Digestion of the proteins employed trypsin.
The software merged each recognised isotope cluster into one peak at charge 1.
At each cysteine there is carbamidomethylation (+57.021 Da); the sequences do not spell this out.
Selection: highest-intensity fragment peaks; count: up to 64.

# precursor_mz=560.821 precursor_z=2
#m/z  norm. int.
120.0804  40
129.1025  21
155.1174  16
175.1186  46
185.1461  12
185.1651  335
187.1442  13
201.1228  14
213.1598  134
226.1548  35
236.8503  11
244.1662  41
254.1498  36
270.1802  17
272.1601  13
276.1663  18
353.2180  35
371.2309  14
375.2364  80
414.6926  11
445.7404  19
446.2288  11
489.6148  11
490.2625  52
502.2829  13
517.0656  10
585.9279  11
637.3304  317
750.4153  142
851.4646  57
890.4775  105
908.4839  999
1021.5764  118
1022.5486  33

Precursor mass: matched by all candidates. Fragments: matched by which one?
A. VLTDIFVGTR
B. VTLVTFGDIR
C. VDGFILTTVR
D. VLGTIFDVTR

The answer is D. Count the b and y ions that match: 5 for A, 3 for B, 3 for C and 12 for D.

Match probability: 99%
Identified fragments:
120.0804,immonium F
175.1186,y_1
185.1651,a_2
201.1228,internal VT
213.1598,b_2
254.1498,internal LGT-H2O
270.1802,b_3
272.1601,internal LGT
276.1663,y_2
353.2180,b_4-H2O
371.2309,b_4
375.2364,y_3
445.7404,y_8-H2O^2+
446.2288,y_8-NH3^2+
490.2625,y_4
502.2829,y_9-H2O^2+
637.3304,y_5
750.4153,y_6
851.4646,y_7
890.4775,y_8-H2O
908.4839,y_8
1021.5764,y_9